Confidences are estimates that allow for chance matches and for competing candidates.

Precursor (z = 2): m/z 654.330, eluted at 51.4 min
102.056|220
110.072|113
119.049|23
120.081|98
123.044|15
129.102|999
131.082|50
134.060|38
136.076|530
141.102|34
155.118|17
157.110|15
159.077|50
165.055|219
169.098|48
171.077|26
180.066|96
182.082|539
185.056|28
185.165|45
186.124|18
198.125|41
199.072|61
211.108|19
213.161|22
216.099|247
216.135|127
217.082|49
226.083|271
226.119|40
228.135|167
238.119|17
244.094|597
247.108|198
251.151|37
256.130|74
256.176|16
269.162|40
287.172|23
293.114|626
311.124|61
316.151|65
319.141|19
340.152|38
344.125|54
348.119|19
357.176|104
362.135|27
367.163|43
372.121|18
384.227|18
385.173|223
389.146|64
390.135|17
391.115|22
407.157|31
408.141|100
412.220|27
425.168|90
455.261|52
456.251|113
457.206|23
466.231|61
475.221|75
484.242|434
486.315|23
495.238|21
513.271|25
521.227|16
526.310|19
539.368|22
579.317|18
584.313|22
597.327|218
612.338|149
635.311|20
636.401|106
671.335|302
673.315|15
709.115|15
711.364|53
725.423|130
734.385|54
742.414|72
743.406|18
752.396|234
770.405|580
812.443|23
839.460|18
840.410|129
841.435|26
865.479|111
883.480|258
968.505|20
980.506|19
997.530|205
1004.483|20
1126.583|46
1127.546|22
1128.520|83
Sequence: ASKPASEVINEY - 99%
Mods: none
Chemical formula: C57H90N14O21
Theoretical neutral mass: 1306.6405 Da
Bond coverage: 9 of 11
Taxon: Homo sapiens
Precursor neutral mass: 1306.645 Da
Order not fixed by the main ion series: A1-S2, S6-E7
Peak assignments: {"immonium E": 102.06, "a2+": 131.08, "immonium Y": 136.08, "b2+": 159.08, "y1+": 182.08, "internal-PAS-H2O": 238.12, "internal-PAS": 256.13, "b3-H2O+": 269.16, "b3+": 287.17, "y2-H2O+": 293.11, "y2+": 311.12, "internal-SEV": 316.15, "internal-INE": 357.18, "b4+": 384.23, "internal-PASE": 385.17, "y3-H2O+": 407.16, "y3-NH3+": 408.14, "y3+": 425.17, "b5+": 455.26, "internal-PASEV": 484.24, "y4-NH3+": 521.23, "internal-PASEVI": 597.33, "b7+": 671.34, "a8+": 742.41, "b8-H2O+": 752.40, "b8+": 770.41, "b9-H2O+": 865.48, "b9+": 883.48, "b10-NH3+": 980.51, "b10+": 997.53, "b11+": 1126.58}

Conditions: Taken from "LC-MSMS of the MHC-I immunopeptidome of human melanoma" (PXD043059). The analysed material came from Homo sapiens. Experimental condition: extract: MHC class I immunoprecipitated peptides. Measurement was carried out with no protease digestion. The instrument was orbitrap.